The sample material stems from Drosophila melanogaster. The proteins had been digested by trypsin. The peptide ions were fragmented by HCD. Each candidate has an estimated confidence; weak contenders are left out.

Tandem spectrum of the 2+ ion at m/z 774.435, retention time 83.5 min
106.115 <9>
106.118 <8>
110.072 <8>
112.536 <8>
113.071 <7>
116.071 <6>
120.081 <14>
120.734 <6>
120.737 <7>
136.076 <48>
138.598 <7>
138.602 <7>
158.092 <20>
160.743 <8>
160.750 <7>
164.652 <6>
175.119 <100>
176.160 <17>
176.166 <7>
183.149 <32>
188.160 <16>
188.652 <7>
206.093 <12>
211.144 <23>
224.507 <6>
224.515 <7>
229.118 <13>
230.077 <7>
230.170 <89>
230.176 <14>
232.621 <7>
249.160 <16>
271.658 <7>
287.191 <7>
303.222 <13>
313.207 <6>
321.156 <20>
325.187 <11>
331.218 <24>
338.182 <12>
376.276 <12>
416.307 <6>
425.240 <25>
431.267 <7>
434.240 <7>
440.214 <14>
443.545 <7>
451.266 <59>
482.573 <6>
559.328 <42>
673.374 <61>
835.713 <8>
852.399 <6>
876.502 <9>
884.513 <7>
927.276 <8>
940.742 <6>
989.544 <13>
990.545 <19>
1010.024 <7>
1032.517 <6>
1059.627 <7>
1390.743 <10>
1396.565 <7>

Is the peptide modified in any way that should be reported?
Yes. The peptide carries the following: a TMT 6/10/11-plex tag on the N-terminus.

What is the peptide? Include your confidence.
[+229.1629]-TIDNPIVDLYR
Estimated probability: 0.99

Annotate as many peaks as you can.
{"175.119": "y1", "338.182": "y2", "451.266": "y3", "989.544": "y8", "331.218": "b1", "559.328": "b3", "673.374": "b4", "158.092": "y1-NH3", "321.156": "y2-NH3", "434.240": "y3-NH3", "303.222": "a1", "416.307": "a2", "183.149": "int PI-CO", "211.144": "int PI", "229.118": "int ID", "230.077": "int DN", "325.187": "int NPI", "425.240": "int PIVD", "440.214": "int IDNP", "136.076": "imm(Y)", "230.170": "whole tag"}

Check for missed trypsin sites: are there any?
No site was missed.

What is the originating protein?
Hypoxia up-regulated protein 1 (Grp170, O46067), residues 94 to 104 (other genes whose proteins hold it: 1).

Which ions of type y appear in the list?
y1, y2, y3 and y8.

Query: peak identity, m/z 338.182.
The annotation at m/z 338.182 is y2, which stands for the last 2 residues (YR), charge 1+.